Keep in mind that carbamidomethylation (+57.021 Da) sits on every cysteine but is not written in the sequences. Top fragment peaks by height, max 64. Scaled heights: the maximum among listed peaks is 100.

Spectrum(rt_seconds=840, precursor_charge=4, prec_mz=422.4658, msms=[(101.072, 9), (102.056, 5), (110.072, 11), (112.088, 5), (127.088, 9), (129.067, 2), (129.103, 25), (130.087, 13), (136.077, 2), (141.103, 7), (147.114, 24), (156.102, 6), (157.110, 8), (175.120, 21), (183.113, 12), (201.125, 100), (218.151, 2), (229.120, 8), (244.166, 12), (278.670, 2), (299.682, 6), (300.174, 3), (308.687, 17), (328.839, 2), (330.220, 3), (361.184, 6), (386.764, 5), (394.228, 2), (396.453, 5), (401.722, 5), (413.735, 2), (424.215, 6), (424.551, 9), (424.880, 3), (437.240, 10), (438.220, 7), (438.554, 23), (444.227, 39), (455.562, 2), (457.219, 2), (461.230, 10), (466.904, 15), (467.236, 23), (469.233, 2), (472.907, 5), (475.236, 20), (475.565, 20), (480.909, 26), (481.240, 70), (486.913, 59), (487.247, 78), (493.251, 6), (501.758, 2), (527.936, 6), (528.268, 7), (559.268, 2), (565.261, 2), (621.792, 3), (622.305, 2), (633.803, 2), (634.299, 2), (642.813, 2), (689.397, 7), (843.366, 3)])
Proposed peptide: DLQGRDEAGEERRR
Reliability: 0.99
Runners-up: none
Formula: C65H111N27O26
Error: +8.7 ppm
Matched intensity: 48%
Cleavages seen: 8 of 13
Precursor neutral mass: 1685.834 Da
Order not fixed by the main ion series: D1-L2, G4-D6, G9-E10
Peak assignments: 101.072 imm. Q; 102.056 imm. E; 112.088 imm. R-NH3; 157.110 y1-H2O; 175.120 y1; 201.125 a2; 229.120 b2; 244.166 y3++; 299.682 y4-H2O++; 300.174 y4-NH3++; 308.687 y4++; 401.722 y6++; 437.240 y7++; 444.227 y11+++; 457.219 internal-QGRD; 486.913 y12+++; 487.247 y12+++ isotope; 493.251 y8-NH3++; 501.758 y8++

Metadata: The sample was taken from Homo sapiens. Conditions of this sample: method: Q Exactive, LC-MS/MS. Protease: trypsin. For these spectra the fragmentation method was HCD.